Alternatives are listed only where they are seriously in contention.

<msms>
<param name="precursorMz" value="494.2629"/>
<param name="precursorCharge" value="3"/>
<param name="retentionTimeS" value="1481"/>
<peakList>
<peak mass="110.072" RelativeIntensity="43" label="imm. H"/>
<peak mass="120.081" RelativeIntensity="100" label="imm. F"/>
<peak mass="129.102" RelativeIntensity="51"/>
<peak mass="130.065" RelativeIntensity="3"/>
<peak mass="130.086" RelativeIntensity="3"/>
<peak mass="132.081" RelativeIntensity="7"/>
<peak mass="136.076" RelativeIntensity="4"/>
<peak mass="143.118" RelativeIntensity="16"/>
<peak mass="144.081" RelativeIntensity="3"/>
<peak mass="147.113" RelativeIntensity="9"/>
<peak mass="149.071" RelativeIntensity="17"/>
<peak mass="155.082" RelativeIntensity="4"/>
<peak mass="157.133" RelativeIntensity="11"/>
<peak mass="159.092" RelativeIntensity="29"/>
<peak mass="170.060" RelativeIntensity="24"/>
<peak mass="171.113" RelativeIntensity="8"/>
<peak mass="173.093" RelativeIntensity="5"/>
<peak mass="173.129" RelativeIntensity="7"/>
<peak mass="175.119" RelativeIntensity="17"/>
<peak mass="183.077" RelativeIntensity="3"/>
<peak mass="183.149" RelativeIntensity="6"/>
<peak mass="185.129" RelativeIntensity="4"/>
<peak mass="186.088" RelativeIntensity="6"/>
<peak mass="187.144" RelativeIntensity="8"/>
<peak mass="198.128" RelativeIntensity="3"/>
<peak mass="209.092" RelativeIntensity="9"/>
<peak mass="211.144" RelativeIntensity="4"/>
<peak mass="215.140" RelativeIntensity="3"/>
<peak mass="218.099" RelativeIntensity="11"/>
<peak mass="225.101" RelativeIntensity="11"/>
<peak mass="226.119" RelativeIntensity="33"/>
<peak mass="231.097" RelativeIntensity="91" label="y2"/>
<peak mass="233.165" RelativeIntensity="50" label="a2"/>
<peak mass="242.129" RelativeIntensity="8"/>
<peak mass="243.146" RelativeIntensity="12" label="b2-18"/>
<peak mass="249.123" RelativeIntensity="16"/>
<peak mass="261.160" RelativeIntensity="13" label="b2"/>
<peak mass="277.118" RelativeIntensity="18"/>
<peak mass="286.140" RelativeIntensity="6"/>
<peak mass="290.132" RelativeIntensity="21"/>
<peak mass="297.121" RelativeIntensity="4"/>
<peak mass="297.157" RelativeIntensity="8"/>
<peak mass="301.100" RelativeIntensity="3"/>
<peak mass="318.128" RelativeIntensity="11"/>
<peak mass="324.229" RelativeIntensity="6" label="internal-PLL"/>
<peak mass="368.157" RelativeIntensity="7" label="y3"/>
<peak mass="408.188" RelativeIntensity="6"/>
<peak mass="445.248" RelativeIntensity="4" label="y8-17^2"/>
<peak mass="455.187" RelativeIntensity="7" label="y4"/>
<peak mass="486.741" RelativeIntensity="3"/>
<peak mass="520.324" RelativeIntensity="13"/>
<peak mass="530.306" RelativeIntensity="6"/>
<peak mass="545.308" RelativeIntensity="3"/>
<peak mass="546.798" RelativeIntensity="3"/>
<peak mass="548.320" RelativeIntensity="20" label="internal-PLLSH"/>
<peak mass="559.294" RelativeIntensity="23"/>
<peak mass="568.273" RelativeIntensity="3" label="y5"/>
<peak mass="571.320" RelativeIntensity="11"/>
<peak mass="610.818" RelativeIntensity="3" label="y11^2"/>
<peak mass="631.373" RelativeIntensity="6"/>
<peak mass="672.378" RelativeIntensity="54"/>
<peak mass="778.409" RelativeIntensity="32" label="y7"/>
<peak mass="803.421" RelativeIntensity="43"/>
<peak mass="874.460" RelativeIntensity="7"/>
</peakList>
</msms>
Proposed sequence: IFEANKPLLSHPD
Reliability: 0.98
Other candidates: none
Molecular formula: C68H105N17O20
Calculated monoisotopic mass: 1479.7722 Da
Precursor error: -3.6 ppm
Share of listed intensity explained: 40%
Cleavage: one end was not made by the enzyme

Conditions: Cleavage enzyme: trypsin. Spectrometer: Q Exactive.